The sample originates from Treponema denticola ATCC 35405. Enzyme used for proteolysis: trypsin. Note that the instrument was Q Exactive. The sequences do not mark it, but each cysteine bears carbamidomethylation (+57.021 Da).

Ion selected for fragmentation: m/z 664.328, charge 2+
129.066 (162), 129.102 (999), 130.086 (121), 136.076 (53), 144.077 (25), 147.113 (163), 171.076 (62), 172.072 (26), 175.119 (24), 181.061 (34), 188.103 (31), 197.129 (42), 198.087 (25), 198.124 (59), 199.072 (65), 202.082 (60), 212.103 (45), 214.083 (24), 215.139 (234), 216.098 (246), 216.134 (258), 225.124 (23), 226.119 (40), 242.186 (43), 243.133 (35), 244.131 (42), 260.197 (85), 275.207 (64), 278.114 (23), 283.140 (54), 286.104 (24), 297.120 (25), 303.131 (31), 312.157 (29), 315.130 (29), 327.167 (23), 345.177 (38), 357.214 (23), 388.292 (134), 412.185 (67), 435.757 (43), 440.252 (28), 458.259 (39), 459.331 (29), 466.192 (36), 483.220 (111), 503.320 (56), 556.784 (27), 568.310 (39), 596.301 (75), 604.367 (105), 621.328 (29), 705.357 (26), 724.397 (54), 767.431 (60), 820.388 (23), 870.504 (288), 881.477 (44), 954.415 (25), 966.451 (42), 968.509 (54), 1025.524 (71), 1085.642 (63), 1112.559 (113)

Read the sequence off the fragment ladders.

Precursor neutral mass is 1326.641 Da (m/z 664.328, charge state 2+).

y fragments, read from the C-terminus, starting with one water and one proton (19.018):
y1 147.113: +128.095 = K
y2 260.197: +113.084 = L/I
y3 388.292: +128.095 = K
y4 503.320: +115.028 = D
y5 604.367: +101.047 = T
y6 767.431: +163.064 = Y
y7 881.477: +114.046 = N
y8 968.509: +87.032 = S
y9 1025.524: +57.015 = G
y10 1112.559: +87.035 = S
Mass difference, last y ion to MH+: 215.09 = tentatively N + T, or Q + S, order unknown

b ladder from the N-terminus, baseline proton = 1.007:
b2 216.098: +215.091 = tentatively N + T, or Q + S, order unknown
b3 303.131: +87.033 = S

Partial sequence: <gap 215.091>SGSNYTDKLK. Each L may be isoleucine.

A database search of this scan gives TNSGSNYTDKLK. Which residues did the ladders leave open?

- TN: calculated 215.091, observed 215.091
Total: 1326.642 Da calculated, 1326.641 Da from the precursor.

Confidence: 99%
Fragment assignments: 129.102 y1-18 | 130.086 y1-17 | 136.076 Imm-Y | 147.113 y1 | 188.103 a2 | 198.087 b2-18 | 199.072 b2-17 | 216.098 b2 | 242.186 y2-18 | 260.197 y2 | 286.104 b3-17 | 303.131 b3 | 327.167 internal TDK-18 | 345.177 internal TDK | 357.214 internal DKL | 388.292 y3 | 458.259 internal TDKL | 466.192 internal SNYT | 503.320 y4 | 556.784 y10^2 | 604.367 y5 | 767.431 y6 | 881.477 y7 | 968.509 y8 | 1025.524 y9 | 1112.559 y10